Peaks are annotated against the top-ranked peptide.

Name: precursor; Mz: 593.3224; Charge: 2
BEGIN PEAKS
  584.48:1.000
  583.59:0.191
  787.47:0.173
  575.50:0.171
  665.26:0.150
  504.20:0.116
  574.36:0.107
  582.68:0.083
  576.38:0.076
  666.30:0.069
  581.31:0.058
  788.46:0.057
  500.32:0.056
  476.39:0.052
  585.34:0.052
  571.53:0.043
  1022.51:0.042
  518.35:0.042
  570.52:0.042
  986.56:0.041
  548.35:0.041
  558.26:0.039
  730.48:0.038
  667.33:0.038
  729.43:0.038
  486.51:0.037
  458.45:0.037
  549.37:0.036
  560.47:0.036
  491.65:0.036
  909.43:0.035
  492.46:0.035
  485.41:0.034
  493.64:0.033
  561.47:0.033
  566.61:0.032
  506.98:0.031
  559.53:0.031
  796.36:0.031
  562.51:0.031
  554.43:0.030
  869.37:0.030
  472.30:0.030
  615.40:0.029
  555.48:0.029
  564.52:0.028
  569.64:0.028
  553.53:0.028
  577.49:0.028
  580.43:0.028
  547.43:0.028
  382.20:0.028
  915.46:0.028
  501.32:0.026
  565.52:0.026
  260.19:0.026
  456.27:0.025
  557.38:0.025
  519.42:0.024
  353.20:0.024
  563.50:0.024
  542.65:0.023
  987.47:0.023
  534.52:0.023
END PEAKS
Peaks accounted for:
| m/z | ion |
|---|---|
| 260.19 | y2 +IK |
| 486.51 | y4 +LL |
| 615.40 | y5 +E |
| 730.48 | y6 +D |
| 787.47 | y7 +G |
| 915.46 | y8 +Q |
| 986.56 | y9 +A |
| 456.27 | b5 |
| 382.20 | b4-NH3 |
| 796.36 | b8-NH3 |
| 909.43 | b9-NH3 |
| 1022.51 | b10-NH3 |
| 584.48 | parent-H2O++ |
| 788.46 | y7 13C |
| 987.47 | y9 13C |
Interpretation: QAAQGDELLIK
Estimated confidence: 65%
Alternatives: QAAQGDELIIK (30%)
Neutral mass: 1184.630 Da

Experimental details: The peptides result from digestion with trypsin. The mass spectrometer was LTQ Orbitrap Velos. The fragment scans are low resolution (about ±0.5 m/z).